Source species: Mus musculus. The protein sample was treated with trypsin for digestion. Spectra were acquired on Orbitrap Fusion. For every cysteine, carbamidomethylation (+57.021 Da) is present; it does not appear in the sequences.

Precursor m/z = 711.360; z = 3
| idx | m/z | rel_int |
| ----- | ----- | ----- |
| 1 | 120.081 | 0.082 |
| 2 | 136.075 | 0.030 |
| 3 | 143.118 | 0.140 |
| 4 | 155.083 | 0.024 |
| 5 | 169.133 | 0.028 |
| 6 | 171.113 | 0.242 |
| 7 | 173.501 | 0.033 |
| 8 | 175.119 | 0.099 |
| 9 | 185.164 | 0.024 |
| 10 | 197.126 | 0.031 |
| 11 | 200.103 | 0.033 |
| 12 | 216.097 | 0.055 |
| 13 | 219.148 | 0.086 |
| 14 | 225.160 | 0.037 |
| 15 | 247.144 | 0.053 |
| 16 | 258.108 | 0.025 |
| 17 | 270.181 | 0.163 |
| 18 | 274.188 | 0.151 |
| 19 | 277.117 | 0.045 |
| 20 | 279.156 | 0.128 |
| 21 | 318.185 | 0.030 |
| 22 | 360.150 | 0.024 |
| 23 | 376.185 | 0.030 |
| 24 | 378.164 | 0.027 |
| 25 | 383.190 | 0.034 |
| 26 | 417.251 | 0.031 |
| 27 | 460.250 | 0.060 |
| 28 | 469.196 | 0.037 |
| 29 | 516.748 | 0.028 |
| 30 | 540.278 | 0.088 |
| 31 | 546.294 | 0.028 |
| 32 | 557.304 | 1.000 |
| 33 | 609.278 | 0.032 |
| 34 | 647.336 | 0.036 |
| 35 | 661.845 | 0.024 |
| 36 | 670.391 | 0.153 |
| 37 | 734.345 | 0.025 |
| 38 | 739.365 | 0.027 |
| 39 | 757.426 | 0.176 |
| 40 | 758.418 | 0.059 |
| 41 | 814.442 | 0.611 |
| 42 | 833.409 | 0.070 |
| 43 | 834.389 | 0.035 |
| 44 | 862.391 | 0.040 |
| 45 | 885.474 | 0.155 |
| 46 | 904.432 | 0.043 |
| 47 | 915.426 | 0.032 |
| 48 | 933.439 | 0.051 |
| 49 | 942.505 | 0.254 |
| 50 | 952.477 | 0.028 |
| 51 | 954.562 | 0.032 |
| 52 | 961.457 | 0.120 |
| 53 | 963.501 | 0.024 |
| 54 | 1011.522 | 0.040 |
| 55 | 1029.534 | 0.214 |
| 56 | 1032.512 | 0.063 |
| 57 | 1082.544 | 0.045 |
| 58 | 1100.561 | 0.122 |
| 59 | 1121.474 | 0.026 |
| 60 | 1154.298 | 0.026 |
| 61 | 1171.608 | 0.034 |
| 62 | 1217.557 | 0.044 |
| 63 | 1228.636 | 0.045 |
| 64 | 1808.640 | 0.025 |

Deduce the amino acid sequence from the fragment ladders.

The 3+ precursor ion, m/z 711.360, has neutral mass 2131.058 Da.

y-ion ladder, read starting at the C-terminus, from H2O plus a proton (19.018):
y1 175.119: +156.101 = R
y2 274.188: +99.069 = V
y ion 460.250: +186.062 = a gap that fits W, or A + D, or E + G (order open)
y ion 557.304: +97.054 = P
y ion 670.391: +113.087 = L/I
y ion 757.426: +87.035 = S
y ion 814.442: +57.016 = G
y ion 885.474: +71.032 = A
y ion 942.505: +57.031 = G
y ion 1029.534: +87.029 = S
y ion 1100.561: +71.027 = A
y ion 1171.608: +71.047 = A
y ion 1228.636: +57.028 = G
From the last y ion up to MH+: 903.43 = a gap that this step does not resolve

b ions read from the N-terminal end; the starting point is a proton (1.007):
b2 171.113: +170.106 = a gap that fits A + V, or G + L/I (order open)
b3 270.181: +99.068 = V
b4 417.251: +147.070 = F
b5 546.294: +129.043 = E
b6 647.336: +101.042 = T
b ion 833.409: +186.073 = a gap that fits W, or A + D, or E + G (order open)
b ion 904.432: +71.023 = A
b ion 961.457: +57.025 = G
b ion 1032.512: +71.055 = A

Sequence with mass gaps: <170.106>VFET<186.073>AGAASGAGSLP<186.062>VR. Mass does not tell L from I, so L stands for either.

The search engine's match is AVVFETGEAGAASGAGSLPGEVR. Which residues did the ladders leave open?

170.106 = AV (calculated 170.106)
186.073 = GE (calculated 186.064)
186.062 = GE (calculated 186.064)
Whole peptide: calculated 2131.055 Da, measured 2131.058.

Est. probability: 99%
Ions assigned: y1 (175.119), y2 (274.188), y4 (460.250), y5 (557.304), y5^2 (279.156), y6 (670.391), y7 (757.426), y8 (814.442), y9 (885.474), y10 (942.505), y11 (1029.534), y12 (1100.561), y13 (1171.608), y14 (1228.636), b2 (171.113), b3 (270.181), b4 (417.251), b5 (546.294), b6 (647.336), b8 (833.409), b9 (904.432), b10 (961.457), b11 (1032.512), y5-NH3 (540.278), y11-H2O (1011.522), y12-H2O (1082.544), a2 (143.118), internal PG (155.083), internal AGA (200.103), internal ASG (216.097), internal VF-CO (219.148), internal VF (247.144), internal GEA (258.108), internal FE (277.117), internal VFE (376.185), internal FET (378.164), internal PGEV (383.190), imm. F (120.081)